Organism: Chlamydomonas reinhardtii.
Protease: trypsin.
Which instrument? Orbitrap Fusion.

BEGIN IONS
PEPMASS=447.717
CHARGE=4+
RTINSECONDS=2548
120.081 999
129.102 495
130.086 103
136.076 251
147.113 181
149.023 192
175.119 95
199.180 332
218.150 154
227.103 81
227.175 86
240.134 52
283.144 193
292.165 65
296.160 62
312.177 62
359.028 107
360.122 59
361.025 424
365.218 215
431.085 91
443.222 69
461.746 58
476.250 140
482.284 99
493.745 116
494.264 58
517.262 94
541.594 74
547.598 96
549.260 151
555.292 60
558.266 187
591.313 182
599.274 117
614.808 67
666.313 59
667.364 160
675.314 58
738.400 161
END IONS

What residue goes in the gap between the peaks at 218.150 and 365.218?
It works out to 147.068, which fits phenylalanine (F) (residue mass 147.068).

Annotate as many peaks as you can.
147.113  y1 +K
218.150  y2 +A
365.218  y3 +F
494.264  y4 +E
591.313  y5 +P
296.160  y5++
675.314  y11++
547.598  y13+++ +YK
599.274  b9++
129.102  y1-H2O
130.086  y1-NH3
476.250  y4-H2O
666.313  y11-H2O++
283.144  a2
227.103  int EP
292.165  int YK
120.081  F immonium
136.076  Y immonium

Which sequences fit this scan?
FYKEEEKNEPEFAK
Reliability: 0.99
Could also be: nothing close

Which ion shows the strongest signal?
Identity of m/z 120.081: F immonium - the immonium ion of phenylalanine.

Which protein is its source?
Phosphoglycerate kinase, chloroplastic (P41758), residues 183 to 196; it is shared, with other genes numbering 1.